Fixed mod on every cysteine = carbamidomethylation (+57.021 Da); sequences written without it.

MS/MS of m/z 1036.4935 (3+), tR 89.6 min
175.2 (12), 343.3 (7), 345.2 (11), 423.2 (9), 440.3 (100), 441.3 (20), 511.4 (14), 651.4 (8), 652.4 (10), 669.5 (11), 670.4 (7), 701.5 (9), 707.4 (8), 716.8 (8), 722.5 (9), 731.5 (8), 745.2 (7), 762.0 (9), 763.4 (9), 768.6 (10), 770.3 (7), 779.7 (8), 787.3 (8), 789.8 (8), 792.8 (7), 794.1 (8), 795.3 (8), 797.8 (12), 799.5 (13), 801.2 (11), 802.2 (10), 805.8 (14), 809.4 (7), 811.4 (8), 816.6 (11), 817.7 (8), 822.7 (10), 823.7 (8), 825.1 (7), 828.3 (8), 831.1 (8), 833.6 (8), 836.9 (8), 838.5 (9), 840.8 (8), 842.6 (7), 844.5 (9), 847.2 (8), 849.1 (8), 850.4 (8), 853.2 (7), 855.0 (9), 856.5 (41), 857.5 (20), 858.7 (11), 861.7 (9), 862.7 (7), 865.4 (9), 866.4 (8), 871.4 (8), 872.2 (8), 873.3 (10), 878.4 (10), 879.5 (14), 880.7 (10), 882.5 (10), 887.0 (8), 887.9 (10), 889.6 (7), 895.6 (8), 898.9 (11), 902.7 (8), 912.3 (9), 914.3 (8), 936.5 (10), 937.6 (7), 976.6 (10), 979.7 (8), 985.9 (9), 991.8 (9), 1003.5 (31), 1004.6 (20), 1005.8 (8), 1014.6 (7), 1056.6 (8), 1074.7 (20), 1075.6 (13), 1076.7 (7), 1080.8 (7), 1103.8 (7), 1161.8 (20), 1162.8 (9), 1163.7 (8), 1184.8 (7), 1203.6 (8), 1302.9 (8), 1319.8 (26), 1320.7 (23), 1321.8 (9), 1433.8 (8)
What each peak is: 175.2 = y1 +R, 343.3 = y3 +PA, 440.3 = y4 +P, 511.4 = y5 +A, 799.5 = y7 +CQ, 856.5 = y8 +G, 1003.5 = y9 +F, 1074.7 = y10 +A, 1161.8 = y11 +S, 1319.8 = y13 +GT, 809.4 = y16^2 +GQL, 345.2 = b4, 669.5 = b7 +PNL, 1433.8 = b13, 1056.6 = y10-H2O, 652.4 = b7-NH3, 441.3 = y4 13C, 857.5 = y8 13C, 1004.6 = y9 13C, 1075.6 = y10 13C, 1162.8 = y11 13C
Candidate: GSLSPNLQTCFDLGGQLGTSAFGCQAPPAR, 99%
Chemical formula: C132H207N39O44S2
Monoisotopic mass: 3106.4601 Da
Precursor mass error: -0.4 ppm
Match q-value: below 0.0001
From protein: Dipeptidyl peptidase 1 (CPC2, A0A125YLA1)
Position in protein: 468-497
Measured neutral mass: 3106.459 Da

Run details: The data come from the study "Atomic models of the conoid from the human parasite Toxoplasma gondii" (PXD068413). The sample was prepared from Toxoplasma gondii. Cryo-EM structures of the Toxoplasma gondii conoid complexes were determined and conoid proteins identified. Proteomics of isolated conoid preparations (gel-separated, pooled sections) supported protein identification; a single run is deposited. Peptides were produced with trypsin as the protease. MS used: Orbitrap Eclipse. Fragments were measured at unit resolution, so match them within 0.5 m/z.